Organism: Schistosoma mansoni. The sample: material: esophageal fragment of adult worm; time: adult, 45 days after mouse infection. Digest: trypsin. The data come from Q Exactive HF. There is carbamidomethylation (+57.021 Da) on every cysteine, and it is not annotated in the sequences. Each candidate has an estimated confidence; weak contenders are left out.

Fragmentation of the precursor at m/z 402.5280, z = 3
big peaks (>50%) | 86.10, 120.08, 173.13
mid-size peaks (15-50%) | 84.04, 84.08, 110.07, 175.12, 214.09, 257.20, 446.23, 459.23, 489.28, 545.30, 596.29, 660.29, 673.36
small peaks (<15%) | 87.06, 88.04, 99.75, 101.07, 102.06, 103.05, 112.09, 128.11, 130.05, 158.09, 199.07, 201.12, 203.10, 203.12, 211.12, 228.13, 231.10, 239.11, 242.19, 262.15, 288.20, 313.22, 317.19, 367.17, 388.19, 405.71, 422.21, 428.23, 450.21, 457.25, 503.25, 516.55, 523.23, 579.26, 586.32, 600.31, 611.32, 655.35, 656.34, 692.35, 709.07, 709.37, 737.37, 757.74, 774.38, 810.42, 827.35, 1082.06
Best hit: FM(+15.99)THQVEAAR (prob. 99%)
Modifications: oxidation on M2
Elemental formula: C51H80N16O16S
Precursor error: -3.1 ppm
Matched intensity: 45%
Bond coverage: 6 of 9
Observed mass: 1204.562 Da
Fragment ions:
mz,ion
84.04,immonium E-H2O
101.07,immonium Q
102.06,immonium E
110.07,immonium H
112.09,immonium R-NH3
120.08,immonium F
158.09,y1-NH3
175.12,y1
317.19,y3
367.17,internal THQ
405.71,y7(2+)
428.23,y4-H2O
446.23,y4
545.30,y5
655.35,y6-H2O
656.34,y6-NH3
673.36,y6
810.42,y7